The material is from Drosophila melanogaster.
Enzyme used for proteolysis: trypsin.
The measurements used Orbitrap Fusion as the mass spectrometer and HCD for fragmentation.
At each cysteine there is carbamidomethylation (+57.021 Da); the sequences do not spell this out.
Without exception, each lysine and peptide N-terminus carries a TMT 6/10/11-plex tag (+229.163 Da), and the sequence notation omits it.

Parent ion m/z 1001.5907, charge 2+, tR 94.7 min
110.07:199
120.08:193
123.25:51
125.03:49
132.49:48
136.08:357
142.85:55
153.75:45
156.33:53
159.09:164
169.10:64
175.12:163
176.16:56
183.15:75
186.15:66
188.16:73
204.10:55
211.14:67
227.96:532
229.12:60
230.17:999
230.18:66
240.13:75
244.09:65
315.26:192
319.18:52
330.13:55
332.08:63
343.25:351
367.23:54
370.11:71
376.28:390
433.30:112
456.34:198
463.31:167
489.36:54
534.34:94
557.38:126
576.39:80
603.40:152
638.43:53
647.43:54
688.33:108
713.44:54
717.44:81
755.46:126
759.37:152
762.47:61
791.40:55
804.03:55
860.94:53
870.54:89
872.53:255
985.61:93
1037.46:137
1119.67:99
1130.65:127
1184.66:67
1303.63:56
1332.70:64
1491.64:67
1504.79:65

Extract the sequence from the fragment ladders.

The 2+ precursor at m/z 1001.5907 corresponds to a neutral mass of 2001.167 Da.

Reading from the C-terminal end, the y series starts at water plus a proton (19.018):
y1 376.28: +357.26 = K(+229.16)
y2 489.36: +113.08 = L/I
y3 603.40: +114.04 = N
y4 717.44: +114.04 = N
y 1130.65: +413.21 = residues left unassigned
MH+ minus the last y ion: 871.52 = residues left unassigned

b series | from N-terminus | start H+ (1.007):
b1 343.25: +342.24 = L/I with the terminal +229.16
b2 456.34: +113.09 = L/I
b3 557.38: +101.04 = T
b 872.53: +315.15 = residues left unassigned
b 985.61: +113.08 = L/I

b 985.61 plus y 717.44 differs from the neutral mass plus two protons by 300.13 = perhaps H + Y, or N + W (order unknown)

From these steps alone: LLT[315.15 Da]L[300.13 Da]NNLK. L stands for leucine or isoleucine, which have the same mass.

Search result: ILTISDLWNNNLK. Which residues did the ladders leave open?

315.15 Da is ISD, whose residues add up to 315.143.
300.13 Da is WN, whose residues add up to 300.122.
Calculated mass 2001.166 Da; observed 2001.167 Da.

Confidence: high
Fragment ions: {"cleaved tag": 230.17, "y(1)": 376.28, "b(1)": 343.25, "b(6)": 872.53, "b(2)": 456.34, "a(1)": 315.26, "Imm-W": 159.09, "y(3)": 603.40, "y(7)": 1130.65, "b(3)": 557.38, "b(7)": 985.61, "y(4)": 717.44, "y(2)": 489.36}